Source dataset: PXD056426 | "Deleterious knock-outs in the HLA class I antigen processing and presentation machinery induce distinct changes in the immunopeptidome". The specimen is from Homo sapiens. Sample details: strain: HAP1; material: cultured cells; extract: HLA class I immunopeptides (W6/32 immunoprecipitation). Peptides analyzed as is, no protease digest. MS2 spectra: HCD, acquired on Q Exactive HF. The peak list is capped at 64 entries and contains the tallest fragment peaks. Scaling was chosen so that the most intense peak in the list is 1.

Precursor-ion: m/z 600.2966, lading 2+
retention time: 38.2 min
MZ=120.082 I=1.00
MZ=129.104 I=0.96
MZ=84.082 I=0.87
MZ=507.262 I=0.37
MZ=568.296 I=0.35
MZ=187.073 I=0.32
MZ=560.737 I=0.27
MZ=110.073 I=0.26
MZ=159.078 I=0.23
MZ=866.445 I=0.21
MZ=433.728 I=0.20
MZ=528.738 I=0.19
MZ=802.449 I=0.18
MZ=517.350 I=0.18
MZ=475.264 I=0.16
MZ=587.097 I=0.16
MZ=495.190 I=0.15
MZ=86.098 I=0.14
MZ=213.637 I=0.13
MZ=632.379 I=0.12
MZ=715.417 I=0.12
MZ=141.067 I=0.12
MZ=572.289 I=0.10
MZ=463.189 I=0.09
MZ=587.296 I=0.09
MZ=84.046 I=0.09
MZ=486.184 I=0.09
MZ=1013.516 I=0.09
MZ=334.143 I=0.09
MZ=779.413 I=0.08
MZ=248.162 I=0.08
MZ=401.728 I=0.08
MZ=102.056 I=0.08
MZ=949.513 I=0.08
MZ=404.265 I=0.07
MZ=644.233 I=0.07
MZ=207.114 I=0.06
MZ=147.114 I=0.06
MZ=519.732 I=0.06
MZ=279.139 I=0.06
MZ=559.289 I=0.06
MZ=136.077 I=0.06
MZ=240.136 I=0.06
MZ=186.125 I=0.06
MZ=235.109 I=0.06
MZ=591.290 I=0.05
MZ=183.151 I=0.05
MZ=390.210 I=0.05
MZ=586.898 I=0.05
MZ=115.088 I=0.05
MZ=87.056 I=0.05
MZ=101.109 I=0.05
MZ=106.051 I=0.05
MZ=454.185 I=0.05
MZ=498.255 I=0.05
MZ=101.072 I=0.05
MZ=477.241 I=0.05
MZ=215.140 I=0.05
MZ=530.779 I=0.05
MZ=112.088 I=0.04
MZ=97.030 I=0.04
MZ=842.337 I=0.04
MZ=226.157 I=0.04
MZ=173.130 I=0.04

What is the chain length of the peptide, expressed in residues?
Residues: 10.

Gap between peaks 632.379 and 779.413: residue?
The match is methionine (M) with oxidation: gap 147.034, residue mass 147.035.

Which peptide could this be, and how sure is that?
GEFSM[+15.9949]DLRTK (prob. 99%)

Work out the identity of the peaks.
imm(F) (120.08), y1-H2O (129.10), imm(K-NH3) (84.08), y8++ (507.26), prec-CH4SO++ (568.30), b2 (187.07), a2 (159.08), y7 (866.45), y7++ (433.73), y7-CH4SO (802.45), y4 (517.35), y8-CH4SO++ (475.26), imm(L/I) (86.10), y5 (632.38), y6-CH4SO (715.42), int. SM[+15.9949]DL (463.19), imm(E-H2O) (84.05), y8 (1013.52), b3 (334.14), y6 (779.41), y2 (248.16), y7-CH4SO++ (401.73), imm(E) (102.06), y8-CH4SO (949.51), y3 (404.27), y1 (147.11), prec-H2O++ (591.29), y6++ (390.21), imm(K) (101.11), y8-H2O++ (498.26), imm(R-NH3) (112.09)

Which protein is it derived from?
Profilin-1 (PFN1, P07737), residues 82 to 91.

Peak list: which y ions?
y1, y2, y3, y4, y5, y6, y7 and y8.